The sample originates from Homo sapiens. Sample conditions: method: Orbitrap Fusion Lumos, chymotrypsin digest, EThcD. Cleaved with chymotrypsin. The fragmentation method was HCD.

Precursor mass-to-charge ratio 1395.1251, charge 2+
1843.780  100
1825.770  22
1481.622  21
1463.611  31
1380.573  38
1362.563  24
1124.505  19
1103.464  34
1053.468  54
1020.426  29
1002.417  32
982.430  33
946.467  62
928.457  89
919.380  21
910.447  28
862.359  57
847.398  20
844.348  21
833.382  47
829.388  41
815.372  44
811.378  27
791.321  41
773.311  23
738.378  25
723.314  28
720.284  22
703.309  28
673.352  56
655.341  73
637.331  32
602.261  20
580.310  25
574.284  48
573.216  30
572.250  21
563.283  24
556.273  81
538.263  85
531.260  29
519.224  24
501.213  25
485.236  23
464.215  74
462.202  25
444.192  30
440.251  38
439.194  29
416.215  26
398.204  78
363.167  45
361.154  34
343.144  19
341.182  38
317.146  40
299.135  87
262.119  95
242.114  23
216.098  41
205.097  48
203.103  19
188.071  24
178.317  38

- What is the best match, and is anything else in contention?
  SQTVSAVC[Carbamidomethyl]LPSASDDFAAGTTC[Carbamidomethyl]VTTGW (almost certain)

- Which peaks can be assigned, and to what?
  m/z 203.10: internal-TT
m/z 205.10: y1
m/z 216.10: b2
m/z 262.12: y2
m/z 299.14: b3-H2O
m/z 317.15: b3
m/z 343.14: internal-TC[Carbamidomethyl]V-H2O
m/z 361.15: internal-TC[Carbamidomethyl]V
m/z 363.17: y3
m/z 398.20: b4-H2O
m/z 416.22: b4
m/z 462.20: internal-TTC[Carbamidomethyl]V
m/z 464.22: y4
m/z 485.24: b5-H2O
m/z 556.27: b6-H2O
m/z 563.28: y5
m/z 573.22: internal-PSASDD
m/z 574.28: b6
m/z 655.34: b7-H2O
m/z 673.35: b7
m/z 723.31: y6
m/z 815.37: b8-H2O
m/z 833.38: b8
m/z 928.46: b9-H2O
m/z 946.47: b9
m/z 982.43: y9
m/z 1053.47: y10
m/z 1124.51: y11
m/z 1825.77: y18-H2O
m/z 1843.78: y18

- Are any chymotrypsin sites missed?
  Uncut after F16; total 1.

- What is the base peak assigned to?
  The peak at m/z 1843.780 is y18: the last 18 residues (PSASDDFAAGTTCVTTGW), charge 1+.